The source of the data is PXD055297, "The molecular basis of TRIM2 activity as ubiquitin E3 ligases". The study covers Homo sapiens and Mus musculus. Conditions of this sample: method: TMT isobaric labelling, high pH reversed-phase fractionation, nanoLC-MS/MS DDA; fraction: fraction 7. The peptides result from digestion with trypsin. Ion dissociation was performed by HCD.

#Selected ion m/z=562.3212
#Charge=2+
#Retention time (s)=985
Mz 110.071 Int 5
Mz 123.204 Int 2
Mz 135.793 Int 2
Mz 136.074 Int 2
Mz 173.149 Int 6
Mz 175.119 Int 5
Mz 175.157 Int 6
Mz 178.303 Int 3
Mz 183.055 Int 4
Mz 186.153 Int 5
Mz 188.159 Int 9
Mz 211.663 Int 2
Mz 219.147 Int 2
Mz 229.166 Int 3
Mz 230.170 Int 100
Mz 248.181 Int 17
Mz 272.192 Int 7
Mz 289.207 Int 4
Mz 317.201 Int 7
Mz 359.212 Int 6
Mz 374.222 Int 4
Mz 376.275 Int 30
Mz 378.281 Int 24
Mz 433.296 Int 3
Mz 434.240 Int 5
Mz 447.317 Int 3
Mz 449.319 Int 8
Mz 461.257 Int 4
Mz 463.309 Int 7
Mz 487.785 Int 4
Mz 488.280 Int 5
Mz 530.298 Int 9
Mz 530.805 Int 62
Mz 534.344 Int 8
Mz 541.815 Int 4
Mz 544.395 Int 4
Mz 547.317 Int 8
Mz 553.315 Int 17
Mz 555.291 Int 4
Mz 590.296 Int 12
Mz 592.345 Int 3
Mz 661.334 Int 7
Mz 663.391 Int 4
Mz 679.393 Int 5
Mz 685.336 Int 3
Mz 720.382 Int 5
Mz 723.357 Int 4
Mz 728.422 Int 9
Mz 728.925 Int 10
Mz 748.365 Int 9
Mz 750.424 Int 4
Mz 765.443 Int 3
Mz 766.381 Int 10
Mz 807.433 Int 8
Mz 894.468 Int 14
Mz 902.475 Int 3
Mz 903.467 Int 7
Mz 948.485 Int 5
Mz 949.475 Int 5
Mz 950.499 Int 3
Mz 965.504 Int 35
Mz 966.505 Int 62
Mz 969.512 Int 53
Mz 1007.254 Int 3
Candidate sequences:
1. [+229.1629]-SGSEASK[+229.1629] 0.99
Modifications: a TMT 6/10/11-plex tag on the N-terminus and a TMT 6/10/11-plex tag on K7
Chemical formula: C41[13C]8H84N10[15N]2O17
Precursor error: -0.7 ppm
Matched intensity: 33%
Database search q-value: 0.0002
Organism: Mus musculus
Order not fixed by the main ion series: none
Fragment matches: 376.275 -> y(1) | 463.309 -> y(2) | 534.344 -> y(3) | 663.391 -> y(4) | 750.424 -> y(5) | 807.433 -> y(6) | 317.201 -> b(1) | 374.222 -> b(2) | 461.257 -> b(3) | 590.296 -> b(4) | 661.334 -> b(5) | 748.365 -> b(6) | 289.207 -> a(1) | 553.315 -> parent-H2O++ | 230.170 -> tag ion